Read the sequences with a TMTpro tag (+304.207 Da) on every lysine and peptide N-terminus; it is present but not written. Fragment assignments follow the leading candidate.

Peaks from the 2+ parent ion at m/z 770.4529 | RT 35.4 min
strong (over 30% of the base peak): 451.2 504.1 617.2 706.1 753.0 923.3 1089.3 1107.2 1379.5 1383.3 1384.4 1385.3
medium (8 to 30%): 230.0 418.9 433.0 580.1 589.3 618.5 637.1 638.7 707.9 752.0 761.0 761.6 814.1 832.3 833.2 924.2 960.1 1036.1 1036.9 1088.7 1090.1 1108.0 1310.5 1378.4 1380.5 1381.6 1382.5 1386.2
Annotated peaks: 418.9 is y4^2+ | 433.0 is b1 | 451.2 is y1 | 504.1 is b2 | 580.1 is y2 | 589.3 is a3 | 617.2 is b3 | 707.9 is y3 | 761.0 is p-H2O^2+ | 832.3 is b5 | 923.3 is y5 | 924.2 is y5 M+1 | 960.1 is b6 | 1089.3 is b7 | 1090.1 is b7 M+1 | 1107.2 is y7 | 1108.0 is y7 M+1
Suggested sequence: QAISQQEK
How sure: 99%
Molecular formula: C54[13C]14H116N14[15N]4O21
Calculated monoisotopic mass: 1538.8914 Da
Explained intensity: 48%
Bonds covered: 7 of 7
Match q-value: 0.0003
Measured neutral mass: 1538.891 Da
Order not shown by the fragments: none

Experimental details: The sample was sourced from Bacillus phage SPO1. The study asks which proteins in Bacillus phage SPO1-infected cell lysate bind the bacterial immune signal 3′3′-cGAMP, as part of discovering the anti-CBASS protein Acb4. Lysates were incubated with buffer, 3′3′-cGAMP or 3′3′-cGG, heated across a temperature gradient, and the soluble proteins were compared by TMT-multiplexed proteome integral solubility alteration (PISA) proteomics. Recorded for this sample: material: phage-infected cell lysate; extract: soluble protein after heat treatment (PISA); multiplexed conditions: buffer control, 3′3′-cGAMP 200 µM, 3′3′-cGG 200 µM; heat gradient 48–58 °C. The proteins were cleaved with trypsin. Which instrument and fragmentation? Orbitrap Eclipse and CID. Low-resolution MS/MS; allow 0.5 m/z on fragment masses.